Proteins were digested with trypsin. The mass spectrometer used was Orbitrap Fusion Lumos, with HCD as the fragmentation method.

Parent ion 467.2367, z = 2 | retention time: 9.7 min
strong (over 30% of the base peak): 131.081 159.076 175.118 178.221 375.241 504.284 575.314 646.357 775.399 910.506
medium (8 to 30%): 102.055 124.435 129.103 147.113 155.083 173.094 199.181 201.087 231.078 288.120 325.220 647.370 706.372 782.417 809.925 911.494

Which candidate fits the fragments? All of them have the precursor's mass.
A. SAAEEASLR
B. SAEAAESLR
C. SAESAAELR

The answer is SAEAAESLR, option B. Count of matched b and y ions: 5 for A, 8 for B and 5 for C.

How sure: 0.99
Ion assignments: 175.118 is y1, 375.241 is y3, 504.284 is y4, 575.314 is y5, 646.357 is y6, 775.399 is y7, 159.076 is b2, 288.120 is b3, 131.081 is a2, 173.094 is internal AE-CO, 201.087 is internal AE, 102.055 is imm E